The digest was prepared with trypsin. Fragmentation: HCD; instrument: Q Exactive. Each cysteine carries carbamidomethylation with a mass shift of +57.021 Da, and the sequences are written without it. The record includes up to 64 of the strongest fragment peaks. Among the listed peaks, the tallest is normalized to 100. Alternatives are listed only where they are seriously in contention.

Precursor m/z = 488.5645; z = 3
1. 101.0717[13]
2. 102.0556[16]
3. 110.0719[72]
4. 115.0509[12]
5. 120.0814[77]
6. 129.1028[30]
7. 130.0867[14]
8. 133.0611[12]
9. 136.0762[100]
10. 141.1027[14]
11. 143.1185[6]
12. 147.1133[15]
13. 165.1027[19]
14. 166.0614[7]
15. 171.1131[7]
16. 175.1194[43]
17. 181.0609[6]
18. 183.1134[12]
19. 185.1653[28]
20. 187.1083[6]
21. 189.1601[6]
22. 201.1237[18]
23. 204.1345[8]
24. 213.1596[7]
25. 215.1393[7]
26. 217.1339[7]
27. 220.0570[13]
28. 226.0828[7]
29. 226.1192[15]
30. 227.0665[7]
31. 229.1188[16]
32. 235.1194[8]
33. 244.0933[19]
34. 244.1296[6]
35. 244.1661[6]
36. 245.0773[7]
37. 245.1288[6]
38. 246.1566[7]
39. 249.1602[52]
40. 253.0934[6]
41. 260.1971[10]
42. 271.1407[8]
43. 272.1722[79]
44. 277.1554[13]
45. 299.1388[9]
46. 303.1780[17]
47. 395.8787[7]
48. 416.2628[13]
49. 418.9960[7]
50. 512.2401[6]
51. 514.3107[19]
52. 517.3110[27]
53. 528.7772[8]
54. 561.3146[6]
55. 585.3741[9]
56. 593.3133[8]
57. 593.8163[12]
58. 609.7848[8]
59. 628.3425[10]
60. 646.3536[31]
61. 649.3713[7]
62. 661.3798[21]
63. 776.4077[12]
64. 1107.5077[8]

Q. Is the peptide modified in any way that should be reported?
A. Yes. Mods: a diglycine remnant of ubiquitin on K9.

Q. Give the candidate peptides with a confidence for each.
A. LDQSDEDFK[GG]PR
Assignment confidence: 0.99
Could also be: none in contention

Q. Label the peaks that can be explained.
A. [(101.0717, "imm Q"), (102.0556, "imm E"), (120.0814, "imm F"), (175.1194, "y1"), (201.1237, "a2"), (229.1188, "b2"), (272.1722, "y2"), (514.3107, "y3"), (661.3798, "y4"), (776.4077, "y5"), (1107.5077, "y8")]